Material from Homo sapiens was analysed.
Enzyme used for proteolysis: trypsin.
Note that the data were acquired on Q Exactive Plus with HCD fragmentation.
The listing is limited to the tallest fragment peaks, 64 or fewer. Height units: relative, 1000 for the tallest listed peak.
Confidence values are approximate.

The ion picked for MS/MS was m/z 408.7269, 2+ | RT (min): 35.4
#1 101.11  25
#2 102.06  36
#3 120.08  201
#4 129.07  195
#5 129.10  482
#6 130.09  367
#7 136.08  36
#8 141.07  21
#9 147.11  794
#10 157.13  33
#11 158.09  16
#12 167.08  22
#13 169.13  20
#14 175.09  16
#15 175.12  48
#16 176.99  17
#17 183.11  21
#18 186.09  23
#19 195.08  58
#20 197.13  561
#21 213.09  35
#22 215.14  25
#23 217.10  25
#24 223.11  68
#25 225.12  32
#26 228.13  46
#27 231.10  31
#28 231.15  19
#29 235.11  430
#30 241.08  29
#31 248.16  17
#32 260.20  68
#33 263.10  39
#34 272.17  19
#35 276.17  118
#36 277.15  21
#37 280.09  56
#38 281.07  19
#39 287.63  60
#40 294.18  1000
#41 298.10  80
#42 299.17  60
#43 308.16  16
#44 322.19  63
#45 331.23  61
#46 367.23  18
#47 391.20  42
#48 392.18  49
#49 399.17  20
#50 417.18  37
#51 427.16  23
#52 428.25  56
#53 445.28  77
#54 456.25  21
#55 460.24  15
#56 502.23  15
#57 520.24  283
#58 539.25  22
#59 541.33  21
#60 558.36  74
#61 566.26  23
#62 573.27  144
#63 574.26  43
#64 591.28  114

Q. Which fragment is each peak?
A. {"147.11": "y1 +K", "260.20": "y2 +L", "331.23": "y3 +A", "445.28": "y4 +N", "558.36": "y5 +L", "129.10": "y1-H2O", "130.09": "y1-NH3", "428.25": "y4-NH3", "541.33": "y5-NH3", "241.08": "b2-H2O", "539.25": "b5-H2O", "102.06": "a1", "231.10": "a2", "299.17": "internal LNA", "101.11": "imm K"}

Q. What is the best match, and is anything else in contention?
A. EELNALK
Confidence: 99%

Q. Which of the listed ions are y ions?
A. y1, y2, y3, y4 and y5.

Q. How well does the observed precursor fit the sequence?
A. Referenced to the computed m/z of 408.7267, the error is +0.4 ppm.

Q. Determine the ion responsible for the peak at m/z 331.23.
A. The ion y3 accounts for m/z 331.23: the last 3 residues (ALK), charge 1+.